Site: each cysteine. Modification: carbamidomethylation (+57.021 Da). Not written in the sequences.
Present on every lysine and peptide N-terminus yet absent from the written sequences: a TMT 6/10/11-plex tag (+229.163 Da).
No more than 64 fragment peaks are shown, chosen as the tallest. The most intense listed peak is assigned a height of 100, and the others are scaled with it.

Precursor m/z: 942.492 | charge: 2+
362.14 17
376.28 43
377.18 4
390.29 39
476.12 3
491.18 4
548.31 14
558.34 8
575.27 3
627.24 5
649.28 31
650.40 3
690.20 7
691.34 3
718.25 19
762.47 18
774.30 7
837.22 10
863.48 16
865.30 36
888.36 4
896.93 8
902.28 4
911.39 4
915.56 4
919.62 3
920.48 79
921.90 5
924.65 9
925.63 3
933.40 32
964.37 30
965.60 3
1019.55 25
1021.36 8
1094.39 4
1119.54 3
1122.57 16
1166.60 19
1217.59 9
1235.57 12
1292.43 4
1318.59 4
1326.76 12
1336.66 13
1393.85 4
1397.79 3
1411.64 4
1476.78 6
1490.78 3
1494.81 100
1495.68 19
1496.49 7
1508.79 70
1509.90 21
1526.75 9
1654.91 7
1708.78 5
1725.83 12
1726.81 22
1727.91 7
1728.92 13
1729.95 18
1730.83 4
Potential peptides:
1) CPACFVGTITGDK, probability 0.99
Modifications: only the fixed ones; Chemical formula: C76[13C]8H136N18[15N]2O24S2; Share of listed intensity explained: 78%; Backbone bonds with an ion: 12 of 12; Residues whose order the peaks leave open: none
Fragment matches: 376.28 y1 | 491.18 y2 | 548.31 y3 | 649.28 y4 | 762.47 y5 | 863.48 y6 | 920.48 y7 | 1019.55 y8 | 1166.60 y9 | 1326.76 y10 | 1397.79 y11 | 1494.81 y12 | 390.29 b1 | 558.34 b3 | 718.25 b4 | 865.30 b5 | 964.37 b6 | 1021.36 b7 | 1122.57 b8 | 1235.57 b9 | 1336.66 b10 | 1393.85 b11 | 1508.79 b12 | 1476.78 y12-H2O | 1217.59 b9-H2O | 1318.59 b10-H2O | 1490.78 b12-H2O | 362.14 a1 | 933.40 parent-H2O++ | 377.18 y1 isotope | 650.40 y4 isotope | 1495.68 y12 isotope | 1509.90 b12 isotope

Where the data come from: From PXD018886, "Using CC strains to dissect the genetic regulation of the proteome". The analysed material came from Mus musculus. Experimental condition: material: liver; strain: Collaborative Cross inbred strains (mixed); mixed: 10 Collaborative Cross mice of both sexes plus pooled reference channel. Protease used: trypsin. The fragmentation method was CID, and the measurements were made on Orbitrap Fusion Lumos. Low-resolution MS/MS; allow 0.5 m/z on fragment masses.